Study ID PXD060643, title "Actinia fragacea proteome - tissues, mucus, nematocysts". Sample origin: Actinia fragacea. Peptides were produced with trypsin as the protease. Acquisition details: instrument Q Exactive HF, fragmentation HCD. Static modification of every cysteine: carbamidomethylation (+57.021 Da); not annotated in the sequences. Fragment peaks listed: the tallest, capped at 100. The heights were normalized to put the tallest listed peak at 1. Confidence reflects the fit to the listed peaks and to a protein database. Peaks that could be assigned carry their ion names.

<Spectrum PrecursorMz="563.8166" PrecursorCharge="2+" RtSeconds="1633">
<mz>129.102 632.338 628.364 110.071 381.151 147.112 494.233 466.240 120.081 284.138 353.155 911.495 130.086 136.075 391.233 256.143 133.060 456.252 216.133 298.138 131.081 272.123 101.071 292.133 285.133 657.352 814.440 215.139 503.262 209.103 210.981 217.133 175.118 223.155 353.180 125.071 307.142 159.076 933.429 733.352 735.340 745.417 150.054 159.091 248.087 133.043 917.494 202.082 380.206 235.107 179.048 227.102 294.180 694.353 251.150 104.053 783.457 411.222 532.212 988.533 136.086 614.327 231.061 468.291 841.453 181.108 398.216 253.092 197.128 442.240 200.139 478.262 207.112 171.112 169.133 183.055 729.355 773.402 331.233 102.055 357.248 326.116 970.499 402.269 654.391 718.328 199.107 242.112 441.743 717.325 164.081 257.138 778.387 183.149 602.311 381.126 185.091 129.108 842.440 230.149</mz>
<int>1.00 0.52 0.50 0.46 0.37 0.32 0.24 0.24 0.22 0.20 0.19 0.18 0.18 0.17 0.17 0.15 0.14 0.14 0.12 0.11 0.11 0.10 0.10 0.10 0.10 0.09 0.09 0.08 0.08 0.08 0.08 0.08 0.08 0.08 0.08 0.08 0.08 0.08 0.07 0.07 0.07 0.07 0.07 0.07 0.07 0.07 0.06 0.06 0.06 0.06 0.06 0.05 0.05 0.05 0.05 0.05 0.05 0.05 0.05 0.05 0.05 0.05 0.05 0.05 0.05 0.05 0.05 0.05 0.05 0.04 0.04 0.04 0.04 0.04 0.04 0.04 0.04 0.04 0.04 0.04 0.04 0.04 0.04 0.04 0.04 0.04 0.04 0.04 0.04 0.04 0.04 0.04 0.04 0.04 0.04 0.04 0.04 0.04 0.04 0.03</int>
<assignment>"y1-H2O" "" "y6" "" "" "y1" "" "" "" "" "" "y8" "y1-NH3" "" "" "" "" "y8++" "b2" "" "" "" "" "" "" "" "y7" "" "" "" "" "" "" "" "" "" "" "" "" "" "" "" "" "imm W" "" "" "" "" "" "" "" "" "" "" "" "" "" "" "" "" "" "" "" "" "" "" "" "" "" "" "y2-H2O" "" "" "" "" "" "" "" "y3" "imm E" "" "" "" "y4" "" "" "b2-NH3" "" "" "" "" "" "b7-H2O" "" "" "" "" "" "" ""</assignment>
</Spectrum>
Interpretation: SKPWPEALAK (99%)
Mods: none
Cleavages seen: 6 of 9
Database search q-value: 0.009
Source protein: Angiotensin-converting enzyme (LOC116302489, A0A6P8IMP8)
Position in protein: 579-588
Measured neutral mass: 1125.619 Da
Order not shown by the fragments: S1-K2, P5-E6, L8-A9